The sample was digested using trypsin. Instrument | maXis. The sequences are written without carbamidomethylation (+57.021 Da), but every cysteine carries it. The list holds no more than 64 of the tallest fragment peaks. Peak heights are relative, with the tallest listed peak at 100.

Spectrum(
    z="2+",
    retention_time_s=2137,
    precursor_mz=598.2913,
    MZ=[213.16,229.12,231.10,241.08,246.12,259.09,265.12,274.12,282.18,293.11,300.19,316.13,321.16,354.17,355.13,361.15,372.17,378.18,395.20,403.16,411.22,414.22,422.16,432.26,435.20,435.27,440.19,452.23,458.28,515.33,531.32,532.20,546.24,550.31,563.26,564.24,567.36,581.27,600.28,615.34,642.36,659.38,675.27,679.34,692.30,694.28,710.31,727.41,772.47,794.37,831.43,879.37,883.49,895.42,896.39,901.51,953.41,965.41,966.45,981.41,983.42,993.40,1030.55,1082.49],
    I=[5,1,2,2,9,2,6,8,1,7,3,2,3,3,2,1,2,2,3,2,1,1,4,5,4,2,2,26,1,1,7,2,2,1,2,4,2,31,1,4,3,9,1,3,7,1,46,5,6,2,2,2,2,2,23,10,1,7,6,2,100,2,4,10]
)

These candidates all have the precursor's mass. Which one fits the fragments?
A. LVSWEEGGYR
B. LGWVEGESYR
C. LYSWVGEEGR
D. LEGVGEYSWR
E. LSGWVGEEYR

A
For the b and y ions, the match counts are 9 for A, 1 for B, 1 for C, 1 for D and 1 for E.

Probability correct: 99%
Ion assignments: 983.42: y8, 710.31: y6, 581.27: y5, 452.23: y4, 896.39: y7, 1082.49: y9, 246.12: int. SW-CO, 274.12: int. SW, 692.30: y6-H2O, 965.41: y8-H2O, 213.16: b2, 435.20: y4-NH3, 564.24: y5-NH3, 300.19: b3, 395.20: y3, 321.16: y2-NH3, 563.26: y5-H2O, 403.16: int. SWE, 532.20: int. SWEE, 259.09: int. EE, 378.18: y3-NH3, 440.19: y7-NH3^2+, 316.13: int. WE, 241.08: int. EE-H2O, 231.10: int. EE-CO, 879.37: y7-NH3, 282.18: b3-H2O
Another precursor seems to contribute: YEELQVTVGR (2+, m/z 597.31): 293.11: b2, 422.16: b3, 432.26: y4, 531.32: y5, 659.38: y6, 772.47: y7, 901.51: y8, 1030.55: y9